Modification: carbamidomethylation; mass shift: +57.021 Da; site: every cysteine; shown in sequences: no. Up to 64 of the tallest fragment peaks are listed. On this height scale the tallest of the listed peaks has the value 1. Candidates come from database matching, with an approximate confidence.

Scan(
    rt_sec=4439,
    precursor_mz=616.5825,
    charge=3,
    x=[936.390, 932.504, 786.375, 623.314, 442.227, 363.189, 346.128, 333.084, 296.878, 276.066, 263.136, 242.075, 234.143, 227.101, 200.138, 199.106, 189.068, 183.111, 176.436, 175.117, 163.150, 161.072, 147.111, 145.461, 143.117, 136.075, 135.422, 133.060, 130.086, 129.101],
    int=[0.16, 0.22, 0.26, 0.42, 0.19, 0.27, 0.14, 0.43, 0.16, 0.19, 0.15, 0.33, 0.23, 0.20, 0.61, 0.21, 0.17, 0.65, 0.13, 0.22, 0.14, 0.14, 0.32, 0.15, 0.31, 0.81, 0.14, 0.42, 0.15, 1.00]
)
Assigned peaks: 147.111 y1+ +K | 234.143 y2+ +S | 363.189 y3+ +E | 936.390 y8+ | 276.066 b2+ +DC | 333.084 b3+ +G | 129.101 y1-H2O+ | 130.086 y1-NH3+ | 136.075 imm Y
Sequence: DCGMVAMFTHYGDESK (90%)
Modifications: only the fixed ones
Elemental formula: C77H114N20O27S3
Theoretical neutral mass: 1846.7324 Da
Mass error: -3.7 ppm
Bonds covered: 6 of 15
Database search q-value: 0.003
Source protein: Glycosyltransferase RgtA/B/C/D-like domain-containing protein (NITMOv2_3375, A0A0K2GGM0)
Position in protein: 415-430
Taxon: Nitrospira moscoviensis

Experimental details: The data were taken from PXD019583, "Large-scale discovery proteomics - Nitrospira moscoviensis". The specimen is from Nitrospira moscoviensis. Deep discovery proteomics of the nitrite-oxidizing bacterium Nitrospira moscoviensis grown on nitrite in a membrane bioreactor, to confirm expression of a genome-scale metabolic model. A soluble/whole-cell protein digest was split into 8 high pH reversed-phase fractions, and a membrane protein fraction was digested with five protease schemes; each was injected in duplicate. Recorded for this sample: run type: fraction series; strain: M-1; genome: NZ_CP011801.1; material: cells; medium: NOB mineral salts medium with nitrite; setting: membrane bioreactor, steady state; extract: soluble protein fraction, high pH reversed-phase fractionated; fraction: high pH fraction 4. Proteins were proteolysed with trypsin. The peptides were measured on Q Exactive.